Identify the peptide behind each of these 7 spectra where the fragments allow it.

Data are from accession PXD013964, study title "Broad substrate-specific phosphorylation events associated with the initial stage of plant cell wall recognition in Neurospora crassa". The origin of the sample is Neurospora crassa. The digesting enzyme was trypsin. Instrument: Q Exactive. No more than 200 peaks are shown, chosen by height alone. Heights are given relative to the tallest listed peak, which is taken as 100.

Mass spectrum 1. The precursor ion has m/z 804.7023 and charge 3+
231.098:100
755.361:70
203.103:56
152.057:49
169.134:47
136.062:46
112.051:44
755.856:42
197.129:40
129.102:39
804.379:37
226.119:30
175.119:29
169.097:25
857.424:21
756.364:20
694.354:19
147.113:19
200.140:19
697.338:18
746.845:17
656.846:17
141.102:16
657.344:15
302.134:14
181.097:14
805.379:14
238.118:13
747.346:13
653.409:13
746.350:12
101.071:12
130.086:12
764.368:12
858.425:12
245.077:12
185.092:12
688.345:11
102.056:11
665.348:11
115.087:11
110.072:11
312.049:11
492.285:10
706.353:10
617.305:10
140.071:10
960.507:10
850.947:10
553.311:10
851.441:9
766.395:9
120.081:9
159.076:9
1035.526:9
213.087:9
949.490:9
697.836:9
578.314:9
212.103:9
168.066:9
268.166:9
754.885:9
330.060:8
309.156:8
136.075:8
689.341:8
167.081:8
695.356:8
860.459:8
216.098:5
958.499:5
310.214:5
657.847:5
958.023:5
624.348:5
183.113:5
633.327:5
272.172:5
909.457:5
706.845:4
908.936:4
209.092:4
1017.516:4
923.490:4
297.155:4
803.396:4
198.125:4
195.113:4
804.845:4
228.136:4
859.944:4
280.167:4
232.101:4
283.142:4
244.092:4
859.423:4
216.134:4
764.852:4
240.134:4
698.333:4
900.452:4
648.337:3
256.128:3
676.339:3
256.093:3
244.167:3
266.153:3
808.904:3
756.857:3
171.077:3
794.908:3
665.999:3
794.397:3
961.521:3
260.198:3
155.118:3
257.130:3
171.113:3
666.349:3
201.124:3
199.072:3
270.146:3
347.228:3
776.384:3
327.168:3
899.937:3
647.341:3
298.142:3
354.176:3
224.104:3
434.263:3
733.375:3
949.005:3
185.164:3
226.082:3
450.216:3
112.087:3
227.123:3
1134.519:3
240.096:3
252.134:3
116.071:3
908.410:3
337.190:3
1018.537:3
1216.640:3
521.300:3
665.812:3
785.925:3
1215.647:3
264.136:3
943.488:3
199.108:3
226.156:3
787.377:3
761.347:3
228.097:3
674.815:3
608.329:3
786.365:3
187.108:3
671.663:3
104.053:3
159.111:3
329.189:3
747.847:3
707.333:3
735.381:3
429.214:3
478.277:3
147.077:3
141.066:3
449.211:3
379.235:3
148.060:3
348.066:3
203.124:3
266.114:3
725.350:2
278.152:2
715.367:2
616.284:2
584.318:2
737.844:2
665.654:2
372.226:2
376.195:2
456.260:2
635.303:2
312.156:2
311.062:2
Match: TEAPVLSASQS[Phospho]KSS[Phospho]LTSGSSSIK (0.25); else TEAPVLS[Phospho]ASQSKSS[Phospho]LTSGSSSIK (0.15); else TEAPVLS[Phospho]ASQSKS[Phospho]SLTSGSSSIK (0.10); else TEAPVLSAS[Phospho]QSKSS[Phospho]LTSGSSSIK (0.10)
The peaks do not settle the modification site.
Ions assigned (first sequence): immonium Q (101.071), immonium E (102.056), y1-H2O (129.102), y1-NH3 (130.086), y1 (147.113), a2 (203.103), b2-H2O (213.087), b2 (231.098), b2 M+1 (232.101), y2 (260.198), b3 (302.134), y3 (347.228), y4 (434.263), y6 (578.314), y7-H2O (647.341), y7 (665.348), y13-H3PO4^2+ (665.812), b13-H2O^2+ (674.815), y8 (766.395), y18-H3PO4^2+ (908.936), y11-H3PO4 (1035.526)

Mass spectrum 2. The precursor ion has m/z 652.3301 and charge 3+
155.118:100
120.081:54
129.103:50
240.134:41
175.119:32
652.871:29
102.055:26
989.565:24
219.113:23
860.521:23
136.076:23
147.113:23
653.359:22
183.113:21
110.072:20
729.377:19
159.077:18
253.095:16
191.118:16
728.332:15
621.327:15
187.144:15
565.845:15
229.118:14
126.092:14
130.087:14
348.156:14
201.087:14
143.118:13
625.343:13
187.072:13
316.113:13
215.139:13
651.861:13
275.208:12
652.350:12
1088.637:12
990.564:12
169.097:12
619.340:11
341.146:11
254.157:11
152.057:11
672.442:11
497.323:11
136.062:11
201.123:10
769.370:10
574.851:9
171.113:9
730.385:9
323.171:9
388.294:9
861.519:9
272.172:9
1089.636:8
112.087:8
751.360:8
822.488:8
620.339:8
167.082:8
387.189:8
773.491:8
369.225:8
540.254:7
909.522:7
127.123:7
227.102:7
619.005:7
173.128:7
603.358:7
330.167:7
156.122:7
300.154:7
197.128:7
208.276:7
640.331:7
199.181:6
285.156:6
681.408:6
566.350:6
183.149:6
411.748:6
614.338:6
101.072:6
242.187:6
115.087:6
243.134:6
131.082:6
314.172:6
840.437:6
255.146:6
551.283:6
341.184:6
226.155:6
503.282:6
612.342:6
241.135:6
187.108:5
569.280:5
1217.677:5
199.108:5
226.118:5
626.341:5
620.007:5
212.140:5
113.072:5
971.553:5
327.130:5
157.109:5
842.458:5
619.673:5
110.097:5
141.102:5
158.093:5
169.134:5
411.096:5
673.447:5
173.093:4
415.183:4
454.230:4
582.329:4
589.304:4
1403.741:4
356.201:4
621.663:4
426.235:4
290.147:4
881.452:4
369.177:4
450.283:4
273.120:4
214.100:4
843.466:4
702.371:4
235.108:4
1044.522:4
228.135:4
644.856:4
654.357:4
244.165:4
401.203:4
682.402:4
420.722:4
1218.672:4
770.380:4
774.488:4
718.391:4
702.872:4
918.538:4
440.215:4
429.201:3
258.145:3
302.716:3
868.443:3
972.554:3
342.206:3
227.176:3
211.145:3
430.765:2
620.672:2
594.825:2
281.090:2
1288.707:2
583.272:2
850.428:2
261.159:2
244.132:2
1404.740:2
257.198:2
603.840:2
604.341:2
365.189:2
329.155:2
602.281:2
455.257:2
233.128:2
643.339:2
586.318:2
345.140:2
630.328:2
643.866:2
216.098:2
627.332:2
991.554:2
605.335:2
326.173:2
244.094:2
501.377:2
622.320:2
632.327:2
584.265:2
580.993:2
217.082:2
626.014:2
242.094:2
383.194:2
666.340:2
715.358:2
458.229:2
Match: S[Phospho]IGTIDAEVESTGNILKK (0.85); else SIGT[Phospho]IDAEVESTGNILKK (0.10)
The peaks do not settle the modification site.
Ions assigned (first sequence): immonium E (102.055), y1-H2O (129.103), y1-NH3 (130.087), y1 (147.113), b2-H3PO4 (183.113), b3-H3PO4 (240.134), b3-H3PO4 M+1 (241.135), a2 (253.095), y2-H2O (257.198), TGN internal (273.120), y2 (275.208), b2 (281.090), GNI internal (285.156), IDA internal (300.154), DAE internal (316.113), TID internal (330.167), b4-H3PO4 (341.184), GTID internal (387.189), y3 (388.294), TIDA internal (401.203), DAEV internal (415.183), IDAE internal (429.201), y8^2+ (430.765), y4 (501.377), b7-H3PO4 (640.331), y12^2+ (644.856), y6 (672.442), y6 M+1 (673.447), y13^2+ (702.371), y13^2+ M+1 (702.872), b8-H3PO4 (769.370), b8-H3PO4 M+1 (770.380), y7 (773.491), y7 M+1 (774.488), y8 (860.521), y8 M+1 (861.519), b9-H3PO4 (868.443), y9-H2O (971.553), y9-H2O M+1 (972.554), y9 (989.565), y9 M+1 (990.564), y10 (1088.637), y10 M+1 (1089.636), y11 (1217.677), y11 M+1 (1218.672), y12 (1288.707), y13 (1403.741), y13 M+1 (1404.740)

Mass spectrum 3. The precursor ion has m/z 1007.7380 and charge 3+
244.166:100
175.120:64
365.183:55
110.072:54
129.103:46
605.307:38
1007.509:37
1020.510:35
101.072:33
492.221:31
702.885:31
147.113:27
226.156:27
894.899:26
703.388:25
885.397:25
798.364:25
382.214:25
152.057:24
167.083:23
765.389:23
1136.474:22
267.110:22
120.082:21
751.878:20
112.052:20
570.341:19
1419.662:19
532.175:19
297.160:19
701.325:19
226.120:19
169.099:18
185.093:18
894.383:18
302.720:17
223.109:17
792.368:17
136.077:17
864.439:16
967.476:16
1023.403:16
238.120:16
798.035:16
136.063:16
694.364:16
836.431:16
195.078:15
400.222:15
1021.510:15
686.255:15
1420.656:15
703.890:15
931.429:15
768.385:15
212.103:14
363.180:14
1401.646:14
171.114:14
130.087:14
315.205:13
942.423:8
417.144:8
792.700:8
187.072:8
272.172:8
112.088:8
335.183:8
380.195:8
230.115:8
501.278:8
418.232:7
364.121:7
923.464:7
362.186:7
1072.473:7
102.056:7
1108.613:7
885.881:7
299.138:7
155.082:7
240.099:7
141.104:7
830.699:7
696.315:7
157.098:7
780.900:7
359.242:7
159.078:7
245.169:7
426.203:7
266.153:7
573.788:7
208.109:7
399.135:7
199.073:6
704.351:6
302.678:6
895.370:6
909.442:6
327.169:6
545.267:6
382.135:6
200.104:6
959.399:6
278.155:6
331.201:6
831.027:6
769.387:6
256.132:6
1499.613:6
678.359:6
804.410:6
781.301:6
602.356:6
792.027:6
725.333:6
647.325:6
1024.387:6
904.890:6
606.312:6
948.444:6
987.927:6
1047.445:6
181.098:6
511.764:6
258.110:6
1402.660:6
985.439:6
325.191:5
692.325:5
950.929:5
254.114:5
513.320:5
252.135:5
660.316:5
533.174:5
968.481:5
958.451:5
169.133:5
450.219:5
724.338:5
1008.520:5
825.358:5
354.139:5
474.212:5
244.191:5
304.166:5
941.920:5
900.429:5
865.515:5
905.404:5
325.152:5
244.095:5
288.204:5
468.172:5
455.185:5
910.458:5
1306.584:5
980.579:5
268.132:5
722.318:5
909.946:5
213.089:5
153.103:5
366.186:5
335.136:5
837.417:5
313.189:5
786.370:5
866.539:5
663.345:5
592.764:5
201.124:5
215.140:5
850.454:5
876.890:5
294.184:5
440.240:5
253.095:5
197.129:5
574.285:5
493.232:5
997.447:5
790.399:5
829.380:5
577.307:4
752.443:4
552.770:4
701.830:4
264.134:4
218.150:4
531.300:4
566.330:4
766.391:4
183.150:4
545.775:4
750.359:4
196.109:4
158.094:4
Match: [Gln->pyro-Glu]-QGTM[Oxidation]DPGAHELPGS[Phospho]DTEDHYSDAISSPK (0.55); else [Gln->pyro-Glu]-QGTM[Oxidation]DPGAHELPGSDT[Phospho]EDHYSDAISSPK (0.30)
The peaks do not settle the modification site.
Ions assigned (first sequence): immonium Q (101.072), immonium E (102.056), immonium H (110.072), y1-H2O (129.103), y1-NH3 (130.087), immonium Y (136.077), y1 (147.113), y3-H2O^2+ (157.098), PGA internal (226.120), y2-H2O (226.156), y2 (244.166), y2 M+1 (245.169), y3-H2O (313.189), y3 (331.201), HEL-H2O internal (362.186), PGAH internal (363.180), TM[Oxidation]D internal (364.121), HEL internal (380.195), EDH internal (382.135), b4-H2O (399.135), y4-H2O (400.222), b4 (417.144), y4 (418.232), b5-CH4SO (468.172), PGAHE internal (492.221), b5 (532.175), b5 M+1 (533.174), y10^2+ (552.770), y6 (602.356), PGAHEL internal (605.307), PGAHEL internal M+1 (606.312), b7 (686.255), y13^2+ (725.333), y8 (804.410), y17-H3PO4^2+ (894.383), y18-H3PO4^2+ (950.929), y9 (967.476), y9 M+1 (968.481), b10 (1023.403), b11-CH4SO (1072.473), b11 (1136.474)

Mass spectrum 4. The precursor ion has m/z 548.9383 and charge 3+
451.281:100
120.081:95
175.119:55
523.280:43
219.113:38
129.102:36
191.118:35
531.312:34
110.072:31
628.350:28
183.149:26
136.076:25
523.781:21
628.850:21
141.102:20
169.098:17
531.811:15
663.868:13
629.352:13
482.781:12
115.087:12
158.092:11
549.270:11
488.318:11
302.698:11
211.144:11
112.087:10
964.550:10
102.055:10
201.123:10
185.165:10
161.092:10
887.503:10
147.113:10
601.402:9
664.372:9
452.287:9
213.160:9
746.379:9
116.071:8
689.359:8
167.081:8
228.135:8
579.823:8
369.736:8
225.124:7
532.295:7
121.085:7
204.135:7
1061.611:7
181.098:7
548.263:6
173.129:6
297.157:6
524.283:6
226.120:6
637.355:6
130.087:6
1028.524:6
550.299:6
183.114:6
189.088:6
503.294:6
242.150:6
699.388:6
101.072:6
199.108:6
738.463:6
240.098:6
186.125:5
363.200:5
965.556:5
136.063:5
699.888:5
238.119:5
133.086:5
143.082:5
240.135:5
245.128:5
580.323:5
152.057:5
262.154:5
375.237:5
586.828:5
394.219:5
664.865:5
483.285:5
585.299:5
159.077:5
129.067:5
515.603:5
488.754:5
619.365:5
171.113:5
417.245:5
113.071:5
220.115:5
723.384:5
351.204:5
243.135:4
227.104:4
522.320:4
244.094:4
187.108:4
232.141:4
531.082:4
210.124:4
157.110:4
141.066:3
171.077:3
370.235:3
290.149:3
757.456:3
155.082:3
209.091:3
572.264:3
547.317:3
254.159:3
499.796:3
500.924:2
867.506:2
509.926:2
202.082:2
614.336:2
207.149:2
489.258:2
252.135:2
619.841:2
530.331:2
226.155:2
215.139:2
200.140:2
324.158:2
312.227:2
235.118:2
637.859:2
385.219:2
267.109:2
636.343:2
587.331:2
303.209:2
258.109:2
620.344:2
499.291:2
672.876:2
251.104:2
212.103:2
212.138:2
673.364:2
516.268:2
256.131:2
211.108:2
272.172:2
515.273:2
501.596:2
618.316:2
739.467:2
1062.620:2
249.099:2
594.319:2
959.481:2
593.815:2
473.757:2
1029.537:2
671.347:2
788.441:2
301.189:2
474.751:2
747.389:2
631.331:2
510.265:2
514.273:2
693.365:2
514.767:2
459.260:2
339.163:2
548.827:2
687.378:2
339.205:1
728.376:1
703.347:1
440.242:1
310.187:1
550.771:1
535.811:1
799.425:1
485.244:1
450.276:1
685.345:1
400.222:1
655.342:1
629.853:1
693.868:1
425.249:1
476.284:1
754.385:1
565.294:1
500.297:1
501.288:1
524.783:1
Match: TSS[Phospho]VEPPEHIISLR (0.75); else TS[Phospho]SVEPPEHIISLR (0.20)
The peaks do not settle the modification site.
Ions assigned (first sequence): immonium E (102.055), immonium H (110.072), immonium R-NH3 (112.087), y1-H2O (157.110), y1-NH3 (158.092), a2 (161.092), b2-H2O (171.077), y1 (175.119), b2 (189.088), b3-H3PO4 (258.109), EPP internal (324.158), y6^2+ (369.736), y6^2+ M+1 (370.235), y3 (375.237), y7-H2O^2+ (425.249), y8^2+ (482.781), y8^2+ M+1 (483.285), y4 (488.318), y9^2+ (531.312), y9^2+ M+1 (531.811), y10-H2O^2+ (586.828), y10-H2O^2+ M+1 (587.331), y5 (601.402), PPEHII internal (687.378), y13-H3PO4^2+ (723.384), y6 (738.463), y6 M+1 (739.467), y7 (867.506), y8 (964.550), y8 M+1 (965.556), y9 (1061.611), y9 M+1 (1062.620)

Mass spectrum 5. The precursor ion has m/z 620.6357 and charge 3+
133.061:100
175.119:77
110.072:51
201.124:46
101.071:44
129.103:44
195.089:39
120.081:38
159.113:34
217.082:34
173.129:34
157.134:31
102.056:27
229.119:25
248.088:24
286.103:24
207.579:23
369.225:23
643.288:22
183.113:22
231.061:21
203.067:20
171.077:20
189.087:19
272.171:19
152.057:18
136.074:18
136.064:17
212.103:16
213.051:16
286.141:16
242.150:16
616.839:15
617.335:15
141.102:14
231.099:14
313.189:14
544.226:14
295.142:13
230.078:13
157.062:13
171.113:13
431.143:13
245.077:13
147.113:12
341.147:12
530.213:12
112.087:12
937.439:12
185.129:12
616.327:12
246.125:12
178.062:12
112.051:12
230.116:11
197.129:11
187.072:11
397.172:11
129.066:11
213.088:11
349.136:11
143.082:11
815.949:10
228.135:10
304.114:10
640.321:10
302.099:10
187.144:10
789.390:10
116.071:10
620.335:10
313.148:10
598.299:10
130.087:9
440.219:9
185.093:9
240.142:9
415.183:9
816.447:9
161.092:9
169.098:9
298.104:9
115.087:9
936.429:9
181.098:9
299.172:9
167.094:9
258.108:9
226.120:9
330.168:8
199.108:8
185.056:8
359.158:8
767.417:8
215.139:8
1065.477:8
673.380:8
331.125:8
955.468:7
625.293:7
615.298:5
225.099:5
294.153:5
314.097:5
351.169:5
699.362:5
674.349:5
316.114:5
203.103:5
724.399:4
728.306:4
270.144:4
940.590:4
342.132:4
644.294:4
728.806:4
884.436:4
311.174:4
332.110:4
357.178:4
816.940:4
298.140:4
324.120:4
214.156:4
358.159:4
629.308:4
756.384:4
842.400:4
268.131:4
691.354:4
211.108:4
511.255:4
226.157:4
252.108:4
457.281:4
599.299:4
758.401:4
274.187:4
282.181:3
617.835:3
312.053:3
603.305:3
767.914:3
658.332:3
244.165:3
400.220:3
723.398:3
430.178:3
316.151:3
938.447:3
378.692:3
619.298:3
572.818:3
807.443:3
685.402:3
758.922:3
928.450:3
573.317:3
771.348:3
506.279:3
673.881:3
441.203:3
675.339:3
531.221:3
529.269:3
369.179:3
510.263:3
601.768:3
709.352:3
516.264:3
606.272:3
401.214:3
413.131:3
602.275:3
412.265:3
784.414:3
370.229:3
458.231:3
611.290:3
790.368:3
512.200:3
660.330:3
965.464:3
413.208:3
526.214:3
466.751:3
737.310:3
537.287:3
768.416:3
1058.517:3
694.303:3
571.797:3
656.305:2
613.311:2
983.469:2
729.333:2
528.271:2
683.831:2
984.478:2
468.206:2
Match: IDEGEVLQAVQTEVTDN (0.99)
Ions assigned: immonium Q (101.071), immonium E (102.056), y1 (133.061), a2 (201.124), b2-H2O (211.108), b2 (229.119), y2-H2O (230.078), y2-NH3 (231.061), y2 (248.088), a3 (330.168), y3-H2O (331.125), y3-NH3 (332.110), y3 (349.136), b3 (358.159), b4-H2O (397.172), b4 (415.183), b5-H2O (526.214), b5 (544.226), a6 (615.298), b6 (643.288), b6 M+1 (644.294), b7 (756.384), b8 (884.436), b9 (955.468)

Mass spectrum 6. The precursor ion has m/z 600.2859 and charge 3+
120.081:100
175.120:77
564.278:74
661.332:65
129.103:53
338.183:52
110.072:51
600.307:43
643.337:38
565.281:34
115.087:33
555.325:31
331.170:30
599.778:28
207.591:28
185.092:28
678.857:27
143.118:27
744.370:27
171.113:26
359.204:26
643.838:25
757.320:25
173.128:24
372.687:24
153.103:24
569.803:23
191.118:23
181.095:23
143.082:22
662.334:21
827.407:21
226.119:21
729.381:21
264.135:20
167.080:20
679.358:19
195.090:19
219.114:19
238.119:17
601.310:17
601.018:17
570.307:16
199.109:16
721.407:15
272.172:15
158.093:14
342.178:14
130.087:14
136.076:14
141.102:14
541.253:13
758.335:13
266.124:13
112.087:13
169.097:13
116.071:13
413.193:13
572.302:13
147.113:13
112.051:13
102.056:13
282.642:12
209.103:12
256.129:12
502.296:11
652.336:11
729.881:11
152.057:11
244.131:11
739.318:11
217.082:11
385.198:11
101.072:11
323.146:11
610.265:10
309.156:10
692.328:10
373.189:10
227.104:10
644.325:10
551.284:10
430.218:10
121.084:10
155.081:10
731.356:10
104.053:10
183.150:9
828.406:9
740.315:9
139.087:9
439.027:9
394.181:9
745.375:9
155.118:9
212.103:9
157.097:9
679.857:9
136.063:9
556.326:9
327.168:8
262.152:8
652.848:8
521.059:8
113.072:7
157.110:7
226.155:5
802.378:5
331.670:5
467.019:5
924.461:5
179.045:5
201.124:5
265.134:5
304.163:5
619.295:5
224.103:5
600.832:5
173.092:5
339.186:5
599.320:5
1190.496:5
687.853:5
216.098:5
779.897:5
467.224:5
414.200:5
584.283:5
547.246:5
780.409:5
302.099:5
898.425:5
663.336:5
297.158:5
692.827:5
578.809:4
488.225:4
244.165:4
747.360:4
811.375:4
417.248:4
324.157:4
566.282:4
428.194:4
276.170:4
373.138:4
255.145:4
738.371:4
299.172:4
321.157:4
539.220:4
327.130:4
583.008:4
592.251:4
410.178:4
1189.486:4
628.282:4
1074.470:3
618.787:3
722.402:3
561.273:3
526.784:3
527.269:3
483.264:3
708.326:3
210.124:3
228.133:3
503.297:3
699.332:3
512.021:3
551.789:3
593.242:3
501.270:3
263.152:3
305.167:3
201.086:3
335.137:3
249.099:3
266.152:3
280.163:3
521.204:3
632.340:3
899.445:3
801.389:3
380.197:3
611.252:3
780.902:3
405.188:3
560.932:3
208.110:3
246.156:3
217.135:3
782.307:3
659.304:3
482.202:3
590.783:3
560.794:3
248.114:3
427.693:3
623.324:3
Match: AATTAFSSSRPS[Phospho]PVPSR (0.90); else AATTAFS[Phospho]SSRPSPVPSR (0.05)
The peaks do not settle the modification site.
Ions assigned (first sequence): immonium R-NH3 (112.087), a2 (115.087), immonium F (120.081), immonium F M+1 (121.084), b2 (143.082), y1-H2O (157.110), y1-NH3 (158.093), y1 (175.120), b3-H2O (226.119), b3 (244.131), y2 (262.152), b4-H2O (327.168), y3-NH3 (342.178), y3 (359.204), y5 (555.325), y5 M+1 (556.326), y11-H3PO4^2+ (569.803), y11-H3PO4^2+ M+1 (570.307), y11^2+ (618.787), y12-H3PO4^2+ (643.337), y12-H3PO4^2+ M+1 (643.838), y13-H3PO4^2+ (678.857), y13-H3PO4^2+ M+1 (679.358), y13-H3PO4^2+ M+2 (679.857), y12^2+ (692.328), y12^2+ M+1 (692.827), y7-H3PO4 (721.407), y14-H3PO4^2+ (729.381), y14-H3PO4^2+ M+1 (729.881), y15-H3PO4^2+ (779.897)

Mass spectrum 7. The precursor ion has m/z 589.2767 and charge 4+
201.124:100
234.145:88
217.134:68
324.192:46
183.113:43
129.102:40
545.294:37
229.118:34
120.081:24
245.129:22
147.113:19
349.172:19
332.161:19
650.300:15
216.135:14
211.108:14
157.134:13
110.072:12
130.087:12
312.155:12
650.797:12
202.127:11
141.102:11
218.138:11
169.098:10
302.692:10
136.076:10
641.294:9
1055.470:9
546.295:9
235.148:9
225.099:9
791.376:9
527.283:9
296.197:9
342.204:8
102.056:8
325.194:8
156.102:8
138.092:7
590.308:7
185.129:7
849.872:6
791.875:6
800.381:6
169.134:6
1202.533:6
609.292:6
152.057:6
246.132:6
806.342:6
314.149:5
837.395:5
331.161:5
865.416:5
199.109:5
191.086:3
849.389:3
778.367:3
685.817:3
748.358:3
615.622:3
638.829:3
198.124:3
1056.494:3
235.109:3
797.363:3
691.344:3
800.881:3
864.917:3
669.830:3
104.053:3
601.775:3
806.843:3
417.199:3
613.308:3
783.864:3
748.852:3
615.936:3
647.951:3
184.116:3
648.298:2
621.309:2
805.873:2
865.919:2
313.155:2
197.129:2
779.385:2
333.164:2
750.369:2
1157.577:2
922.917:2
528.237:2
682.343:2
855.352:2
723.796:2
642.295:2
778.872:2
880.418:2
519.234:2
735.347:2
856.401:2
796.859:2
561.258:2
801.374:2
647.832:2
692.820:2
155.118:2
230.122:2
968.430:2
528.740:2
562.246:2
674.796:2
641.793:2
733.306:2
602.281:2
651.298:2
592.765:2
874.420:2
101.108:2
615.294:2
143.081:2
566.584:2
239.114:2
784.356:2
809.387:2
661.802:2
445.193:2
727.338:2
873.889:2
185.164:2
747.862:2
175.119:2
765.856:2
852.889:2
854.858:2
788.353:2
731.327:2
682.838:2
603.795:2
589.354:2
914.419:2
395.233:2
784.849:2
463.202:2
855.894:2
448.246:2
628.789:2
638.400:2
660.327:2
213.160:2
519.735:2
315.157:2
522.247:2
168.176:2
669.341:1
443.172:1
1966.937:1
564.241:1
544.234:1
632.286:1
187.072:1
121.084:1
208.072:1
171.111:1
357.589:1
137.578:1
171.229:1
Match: EVLAPFSMSHTNGRTT[Phospho]PVDSK (0.60); else EVLAPFSMSHTNGRT[Phospho]TPVDSK (0.15); else EVLAPFSMSHT[Phospho]NGRTTPVDSK (0.15)
The peaks do not settle the modification site.
Ions assigned (first sequence): immonium K (101.108), a1 (102.056), immonium M (104.053), immonium H (110.072), immonium F (120.081), immonium F M+1 (121.084), y1-H2O (129.102), y1-NH3 (130.087), AP-CO internal (141.102), y1 (147.113), LA-CO internal (157.134), AP internal (169.098), PV-CO internal (169.134), LA internal (185.129), VL-CO internal (185.164), PV internal (197.129), a2 (201.124), a2 M+1 (202.127), b2-H2O (211.108), VL internal (213.160), y2-H2O (216.135), PF-CO internal (217.134), PF-CO internal M+1 (218.138), SH internal (225.099), b2 (229.118), b2 M+1 (230.122), y2 (234.145), FS internal (235.109), y2 M+1 (235.148), HT internal (239.114), PF internal (245.129), PF internal M+1 (246.132), PVD internal (312.155), PVD internal M+1 (313.155), PFS-H2O internal (314.149), b3-H2O (324.192), b3-H2O M+1 (325.194), y3-H2O (331.161), PFS internal (332.161), PFS internal M+1 (333.164), b3 (342.204), y3 (349.172), b4-H2O (395.233), SMSH internal (443.172), y4 (448.246), PFSM internal (463.202), y5-H2O (527.283), y5 (545.294), y5 M+1 (546.295), y15^3+ (566.584), y12-H3PO4^2+ (647.832), y17^3+ (647.951), y13-H3PO4^2+ (691.344), y13-H2O^2+ (731.327), y14-H2O^2+ (796.859), y14-H2O^2+ M+1 (797.363), y15-H3PO4^2+ (800.381), y15-H3PO4^2+ M+1 (800.881), y16^2+ (922.917), y11-H3PO4 (1157.577)